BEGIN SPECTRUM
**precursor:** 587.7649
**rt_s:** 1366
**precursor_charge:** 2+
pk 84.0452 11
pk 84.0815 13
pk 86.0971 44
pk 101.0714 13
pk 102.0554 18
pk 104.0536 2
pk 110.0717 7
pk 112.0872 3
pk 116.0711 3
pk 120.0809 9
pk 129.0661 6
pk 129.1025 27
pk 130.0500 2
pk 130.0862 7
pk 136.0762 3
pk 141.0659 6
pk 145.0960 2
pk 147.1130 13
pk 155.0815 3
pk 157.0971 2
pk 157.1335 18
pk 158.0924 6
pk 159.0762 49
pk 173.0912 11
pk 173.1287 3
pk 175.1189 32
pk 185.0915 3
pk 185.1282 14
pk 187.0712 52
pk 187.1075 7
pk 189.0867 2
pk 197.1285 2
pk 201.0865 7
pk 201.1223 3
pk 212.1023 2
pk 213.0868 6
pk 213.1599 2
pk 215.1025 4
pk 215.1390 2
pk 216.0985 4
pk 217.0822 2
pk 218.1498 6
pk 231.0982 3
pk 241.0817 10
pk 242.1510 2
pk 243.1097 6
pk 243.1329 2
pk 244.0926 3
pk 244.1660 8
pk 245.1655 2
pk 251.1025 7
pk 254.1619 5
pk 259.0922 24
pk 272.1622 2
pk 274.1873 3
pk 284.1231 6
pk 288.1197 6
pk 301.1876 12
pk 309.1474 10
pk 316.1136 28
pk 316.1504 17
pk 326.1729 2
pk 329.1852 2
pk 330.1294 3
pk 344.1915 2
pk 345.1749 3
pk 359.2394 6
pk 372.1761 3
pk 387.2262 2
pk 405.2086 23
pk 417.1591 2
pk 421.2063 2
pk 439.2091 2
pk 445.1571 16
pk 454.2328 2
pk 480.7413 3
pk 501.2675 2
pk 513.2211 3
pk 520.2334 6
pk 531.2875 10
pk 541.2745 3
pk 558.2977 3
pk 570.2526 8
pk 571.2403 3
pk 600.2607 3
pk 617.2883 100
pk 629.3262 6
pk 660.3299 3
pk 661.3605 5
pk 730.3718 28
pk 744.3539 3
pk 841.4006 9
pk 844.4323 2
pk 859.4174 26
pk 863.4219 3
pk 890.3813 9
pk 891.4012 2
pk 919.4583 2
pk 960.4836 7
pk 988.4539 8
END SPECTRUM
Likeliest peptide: DAEELPDTER
Conf.: 99%
PTMs: none; Calculated monoisotopic mass: 1173.5150 Da; Precursor error: +0.2 ppm; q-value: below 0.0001; From protein: Phosphoenolpyruvate carboxylase (ppc, Q1D3N4); Location: 322-331; Organism: Myxococcus xanthus; Measured neutral mass: 1173.515 Da; Stretches of unproven order: D1-A2, T8-E9
Ions assigned: 175.1189 -> y1, 405.2086 -> y3, 520.2334 -> y4, 617.2883 -> y5, 309.1474 -> y5^2+, 730.3718 -> y6, 859.4174 -> y7, 988.4539 -> y8, 187.0712 -> b2, 316.1136 -> b3, 445.1571 -> b4, 158.0924 -> y1-17, 600.2607 -> y5-17, 841.4006 -> y7-18, 421.2063 -> y7-18^2+, 159.0762 -> a2, 288.1197 -> a3, 417.1591 -> a4, 173.0912 -> internal AE-28, 185.0915 -> internal PD-28, 189.0867 -> internal DT-28, 201.0865 -> internal AE, 213.0868 -> internal PD, 215.1390 -> internal EL-28, 217.0822 -> internal DT, 231.0982 -> internal TE, 241.0817 -> internal EE-18, 243.1329 -> internal EL, 259.0922 -> internal EE, 326.1729 -> internal LPD, 330.1294 -> internal AEE, 372.1761 -> internal EEL, 84.0452 -> imm(E-18), 86.0971 -> imm(L/I), 102.0554 -> imm(E), 112.0872 -> imm(R-17)
Further peaks fit a co-eluting peptide: DATPRPPPSPDAGPGEAK (3+), giving 147.1130 -> y1, 218.1498 -> y2, 501.2675 -> y5, 541.2745 -> b5, 629.3262 -> y7, 744.3539 -> y8, 919.4583 -> b9

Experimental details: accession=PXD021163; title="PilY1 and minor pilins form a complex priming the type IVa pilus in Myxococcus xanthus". The biological material was derived from Myxococcus xanthus DK 1622. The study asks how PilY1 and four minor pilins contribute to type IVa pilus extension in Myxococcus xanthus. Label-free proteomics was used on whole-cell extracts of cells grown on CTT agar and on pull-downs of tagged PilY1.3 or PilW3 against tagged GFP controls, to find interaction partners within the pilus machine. Experimental condition: strain: DK1622 derivative. The digestion used trypsin. The mass spectrometer used for acquisition was Q Exactive.